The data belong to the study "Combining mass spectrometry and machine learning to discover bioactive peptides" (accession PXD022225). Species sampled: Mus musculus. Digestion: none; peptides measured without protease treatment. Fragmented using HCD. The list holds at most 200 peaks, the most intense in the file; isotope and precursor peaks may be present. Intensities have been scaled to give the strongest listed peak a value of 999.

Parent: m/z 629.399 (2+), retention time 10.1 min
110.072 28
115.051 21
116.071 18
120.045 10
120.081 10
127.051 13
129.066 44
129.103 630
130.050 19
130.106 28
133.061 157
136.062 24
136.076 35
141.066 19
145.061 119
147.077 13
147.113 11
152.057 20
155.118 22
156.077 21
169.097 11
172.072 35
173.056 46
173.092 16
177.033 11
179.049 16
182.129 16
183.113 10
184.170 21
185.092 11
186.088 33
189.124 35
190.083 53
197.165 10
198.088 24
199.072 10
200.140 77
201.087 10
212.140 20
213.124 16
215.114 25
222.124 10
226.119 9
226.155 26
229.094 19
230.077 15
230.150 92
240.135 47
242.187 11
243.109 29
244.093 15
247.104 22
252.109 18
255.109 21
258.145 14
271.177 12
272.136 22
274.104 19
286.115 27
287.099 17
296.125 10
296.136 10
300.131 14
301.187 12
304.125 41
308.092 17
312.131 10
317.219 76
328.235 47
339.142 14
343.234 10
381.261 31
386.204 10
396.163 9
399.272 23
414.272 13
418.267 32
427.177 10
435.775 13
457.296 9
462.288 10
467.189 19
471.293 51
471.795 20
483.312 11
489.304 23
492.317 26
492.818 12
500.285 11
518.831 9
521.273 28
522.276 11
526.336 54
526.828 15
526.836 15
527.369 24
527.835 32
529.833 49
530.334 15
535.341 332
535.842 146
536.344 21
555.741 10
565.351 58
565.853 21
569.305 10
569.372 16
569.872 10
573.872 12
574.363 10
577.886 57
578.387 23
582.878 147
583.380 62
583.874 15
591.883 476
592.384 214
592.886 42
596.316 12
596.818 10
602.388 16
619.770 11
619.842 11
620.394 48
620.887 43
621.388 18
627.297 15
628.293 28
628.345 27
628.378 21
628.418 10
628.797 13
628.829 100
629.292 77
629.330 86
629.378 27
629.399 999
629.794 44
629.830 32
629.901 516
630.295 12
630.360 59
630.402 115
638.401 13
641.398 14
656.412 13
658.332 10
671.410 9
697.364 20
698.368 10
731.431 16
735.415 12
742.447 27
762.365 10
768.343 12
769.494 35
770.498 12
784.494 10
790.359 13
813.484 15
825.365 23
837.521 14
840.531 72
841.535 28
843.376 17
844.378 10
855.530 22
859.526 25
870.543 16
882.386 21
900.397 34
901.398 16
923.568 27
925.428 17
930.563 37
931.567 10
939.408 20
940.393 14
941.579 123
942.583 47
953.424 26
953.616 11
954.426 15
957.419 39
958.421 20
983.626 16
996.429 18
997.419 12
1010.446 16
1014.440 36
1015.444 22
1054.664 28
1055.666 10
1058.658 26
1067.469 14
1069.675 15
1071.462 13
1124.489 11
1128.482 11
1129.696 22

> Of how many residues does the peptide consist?
The peptide is 12 residues long.

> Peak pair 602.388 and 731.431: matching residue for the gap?
The difference is 129.043, which corresponds to glutamate (E), residue mass 129.043.

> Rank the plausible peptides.
- KAKAKELATKLG (99%)

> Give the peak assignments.
629.399 = parent^2+; 629.901 = parent^2+ isotope; 591.883 = b11^2+; 535.341 = b10^2+; 592.384 = b11^2+ isotope; 582.878 = b11-18^2+; 535.842 = b10^2+ isotope; 941.579 = b9; 630.402 = parent^2+ 2nd isotope; 230.150 = internal TK; 200.140 = b2; 317.219 = y3; 840.531 = b8; 583.380 = b11-18^2+ isotope; 565.351 = y11^2+; 526.336 = b10-18^2+; 471.293 = b9^2+; 529.833 = y10^2+; 620.394 = parent-18^2+; 328.235 = b3; 240.135 = internal KE-18; 942.583 = b9 isotope; 620.887 = parent-17^2+; 592.886 = b11^2+ 2nd isotope; 930.563 = y9; 769.494 = b7; 189.124 = y2; 418.267 = y4; 381.261 = b4-18; 841.535 = b8 isotope; 923.568 = b9-18; 1058.658 = y10; 859.526 = y8; 527.369 = b5; 489.304 = y5; 399.272 = b4; 1129.696 = y11; 536.344 = b10^2+ 2nd isotope; 565.853 = y11^2+ isotope; 471.795 = b9^2+ isotope; 212.140 = internal TK-18; 621.388 = parent-17^2+ isotope; 731.431 = y7; 182.129 = b2-18; 602.388 = y6; 173.092 = internal AT; 526.836 = b10-18^2+ isotope; 1069.675 = b10; 530.334 = y10^2+ isotope; 526.828 = b10-17^2+; 258.145 = internal KE; 414.272 = internal LATK; 656.412 = b6; 638.401 = b6-18; 271.177 = internal AKA; 301.187 = internal ATK; 770.498 = b7 isotope; 242.187 = internal KL; 931.567 = y9 isotope; 183.113 = b2-17; 343.234 = internal TKL; 462.288 = b9-18^2+; 628.418 = a6